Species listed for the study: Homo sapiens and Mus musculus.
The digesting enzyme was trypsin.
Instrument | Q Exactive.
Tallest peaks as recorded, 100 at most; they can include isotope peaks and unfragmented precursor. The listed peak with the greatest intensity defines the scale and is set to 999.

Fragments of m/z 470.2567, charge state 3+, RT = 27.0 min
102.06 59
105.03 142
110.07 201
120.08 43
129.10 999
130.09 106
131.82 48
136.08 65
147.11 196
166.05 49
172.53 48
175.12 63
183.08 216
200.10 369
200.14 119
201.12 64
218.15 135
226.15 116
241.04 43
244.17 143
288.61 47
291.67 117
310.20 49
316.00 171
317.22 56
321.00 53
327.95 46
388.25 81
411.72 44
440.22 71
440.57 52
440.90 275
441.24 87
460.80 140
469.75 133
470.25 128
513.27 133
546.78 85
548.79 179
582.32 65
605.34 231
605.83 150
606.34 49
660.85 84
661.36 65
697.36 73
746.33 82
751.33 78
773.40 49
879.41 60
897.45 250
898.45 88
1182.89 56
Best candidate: AQLAKAEDGHAVAK [99%]
Modifications: none
Chemical formula: C60H101N19O20
Monoisotopic mass: 1407.7470 Da
Precursor error: +0.9 ppm
Explained intensity: 66%
Backbone bonds with an ion: 10 of 13
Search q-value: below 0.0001
Precursor neutral mass: 1407.748 Da
Residues whose order the peaks leave open: A1-Q2, A6-E7, G9-H10
Fragment annotation: 147.11 y1+; 218.15 y2+; 317.22 y3+; 388.25 y4+; 291.67 y6++; 697.36 y7+; 897.45 y9+; 513.27 y10++; 548.79 y11++; 605.34 y12++; 200.10 b2+; 546.78 b11++; 129.10 y1-H2O+; 130.09 y1-NH3+; 200.14 y2-H2O+; 201.12 y2-NH3+; 440.22 y9-H2O++; 660.85 y13-NH3++; 183.08 b2-NH3+; 470.25 precursor+++; 102.06 immonium E; 110.07 immonium H; 605.83 y12++ isotope; 606.34 y12++ 2nd isotope; 661.36 y13-NH3++ isotope; 898.45 y9+ isotope